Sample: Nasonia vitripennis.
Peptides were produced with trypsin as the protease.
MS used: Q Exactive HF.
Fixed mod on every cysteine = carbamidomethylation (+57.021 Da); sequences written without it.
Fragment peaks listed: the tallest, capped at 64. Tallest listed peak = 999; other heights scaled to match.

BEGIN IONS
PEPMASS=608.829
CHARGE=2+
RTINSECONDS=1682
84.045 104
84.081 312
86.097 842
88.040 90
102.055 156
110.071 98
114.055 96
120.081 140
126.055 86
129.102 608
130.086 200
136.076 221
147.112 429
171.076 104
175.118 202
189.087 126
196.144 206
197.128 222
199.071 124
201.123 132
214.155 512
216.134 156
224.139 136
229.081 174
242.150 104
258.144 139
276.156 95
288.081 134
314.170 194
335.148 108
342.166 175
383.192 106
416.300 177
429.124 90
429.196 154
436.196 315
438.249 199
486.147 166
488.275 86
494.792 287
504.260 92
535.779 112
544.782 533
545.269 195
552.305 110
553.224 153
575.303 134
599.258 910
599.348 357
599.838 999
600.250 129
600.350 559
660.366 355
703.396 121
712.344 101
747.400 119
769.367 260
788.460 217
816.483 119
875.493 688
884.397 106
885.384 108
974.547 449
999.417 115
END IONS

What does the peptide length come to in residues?
Peptide length = 10 residues.

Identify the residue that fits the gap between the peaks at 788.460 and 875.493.
Here the gap is 87.033, a match for serine (S) with its residue mass of 87.032.

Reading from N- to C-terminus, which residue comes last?
K = lysine.

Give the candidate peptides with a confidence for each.
#1 (ac)-ADISKDELRK - very strong

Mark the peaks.
* 84.045 = Imm-E-H2O
* 84.081 = Imm-K-NH3
* 86.097 = Imm-L/I
* 88.040 = Imm-D
* 102.055 = Imm-E
* 114.055 = b1
* 129.102 = y1-H2O
* 130.086 = y1-NH3
* 147.112 = y1
* 229.081 = b2
* 314.170 = a3
* 342.166 = b3
* 416.300 = y3
* 429.196 = b4
* 438.249 = y7 2+
* 494.792 = y8 2+
* 535.779 = b9 2+
* 552.305 = y9 2+
* 660.366 = y5
* 788.460 = y6
* 875.493 = y7
Likely interfering peptide: ESDDGIYTCR (2+, m/z 608.25): y1 175.118, y2 335.148, y3 436.196, y4 599.258, y5 712.344, y6 769.367, y7 884.397, y8 999.417